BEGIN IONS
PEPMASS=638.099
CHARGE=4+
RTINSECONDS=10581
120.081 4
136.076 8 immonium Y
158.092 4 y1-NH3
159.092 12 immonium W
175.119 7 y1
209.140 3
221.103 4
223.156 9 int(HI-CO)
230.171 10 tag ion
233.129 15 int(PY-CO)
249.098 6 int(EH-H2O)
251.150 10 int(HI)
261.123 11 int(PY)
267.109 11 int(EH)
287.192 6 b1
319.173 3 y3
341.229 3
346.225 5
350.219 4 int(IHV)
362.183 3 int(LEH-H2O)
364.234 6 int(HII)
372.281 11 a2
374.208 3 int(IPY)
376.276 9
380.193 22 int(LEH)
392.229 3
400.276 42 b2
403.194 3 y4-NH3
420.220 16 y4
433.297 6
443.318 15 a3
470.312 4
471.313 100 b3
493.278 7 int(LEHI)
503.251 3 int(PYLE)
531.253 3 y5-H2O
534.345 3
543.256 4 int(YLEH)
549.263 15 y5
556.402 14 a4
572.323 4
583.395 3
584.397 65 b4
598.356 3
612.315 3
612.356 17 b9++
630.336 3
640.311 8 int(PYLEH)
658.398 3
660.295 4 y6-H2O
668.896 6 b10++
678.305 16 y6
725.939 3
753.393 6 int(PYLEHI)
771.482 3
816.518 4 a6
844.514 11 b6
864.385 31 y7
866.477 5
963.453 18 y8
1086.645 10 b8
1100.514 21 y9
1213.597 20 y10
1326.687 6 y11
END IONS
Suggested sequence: [+229.1629]-GLAIPYLEHIIHVWEETGSR
Match confidence: confident, 99%
Mods: a TMT 6/10/11-plex tag on the N-terminus
Monoisotopic mass: 2548.3641 Da
Matched intensity: 90%
Bonds covered: 16 of 19
Organism: Homo sapiens

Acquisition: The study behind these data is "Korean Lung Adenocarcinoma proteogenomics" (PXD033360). Source species: Homo sapiens. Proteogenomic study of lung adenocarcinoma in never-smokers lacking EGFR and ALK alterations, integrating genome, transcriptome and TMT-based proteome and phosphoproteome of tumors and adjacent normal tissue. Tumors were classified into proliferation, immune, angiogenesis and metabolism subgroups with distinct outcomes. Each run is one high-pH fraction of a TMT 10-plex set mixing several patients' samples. Conditions of this sample: material: lung tissue; clinical group: never-smoker lung adenocarcinoma without EGFR or ALK alteration; extract: tryptic peptides, high-pH reversed-phase fraction, global proteome; fraction: 20. The peptides come from proteins digested with trypsin. Mass spectrometer Q Exactive, fragmentation HCD.